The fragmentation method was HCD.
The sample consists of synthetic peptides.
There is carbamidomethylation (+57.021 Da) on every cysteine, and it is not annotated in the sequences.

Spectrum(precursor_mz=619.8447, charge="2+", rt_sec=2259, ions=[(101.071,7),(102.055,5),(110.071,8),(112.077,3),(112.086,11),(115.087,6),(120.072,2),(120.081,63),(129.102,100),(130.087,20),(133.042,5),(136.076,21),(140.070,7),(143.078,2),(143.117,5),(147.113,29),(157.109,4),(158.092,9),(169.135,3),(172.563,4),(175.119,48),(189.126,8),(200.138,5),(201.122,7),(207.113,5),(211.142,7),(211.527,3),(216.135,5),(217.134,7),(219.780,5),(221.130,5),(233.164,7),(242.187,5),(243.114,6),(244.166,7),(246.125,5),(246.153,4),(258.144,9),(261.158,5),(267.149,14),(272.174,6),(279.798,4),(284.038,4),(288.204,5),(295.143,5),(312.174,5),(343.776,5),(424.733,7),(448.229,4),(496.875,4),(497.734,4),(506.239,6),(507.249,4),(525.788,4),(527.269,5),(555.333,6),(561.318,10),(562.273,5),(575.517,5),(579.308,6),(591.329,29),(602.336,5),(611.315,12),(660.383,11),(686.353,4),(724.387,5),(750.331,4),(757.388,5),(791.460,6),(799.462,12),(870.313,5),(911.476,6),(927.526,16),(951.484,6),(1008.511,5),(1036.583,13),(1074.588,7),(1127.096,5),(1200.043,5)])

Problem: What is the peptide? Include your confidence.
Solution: FFQRVLCLR (secure, 99%)

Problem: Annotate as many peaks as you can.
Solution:
  101.071 Imm-Q
  112.086 Imm-R-NH3
  120.081 Imm-F
  133.042 Imm-C(cam)
  157.109 y1-H2O+
  158.092 y1-NH3+
  175.119 y1+
  267.149 a2+
  288.204 y2+
  295.143 b2+
  448.229 y3+
  561.318 y4+
  562.273 b4-NH3+
  579.308 b4+
  660.383 y5+
  791.460 b6+
  799.462 y6-NH3+
  927.526 y7-NH3+
  951.484 b7+
  1074.588 y8-NH3+

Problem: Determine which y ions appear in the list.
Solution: y1, y2, y3, y4 and y5.

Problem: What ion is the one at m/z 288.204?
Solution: The ion y2+ gives the peak at m/z 288.204; it corresponds to the last 2 residues (LR), charge 1+.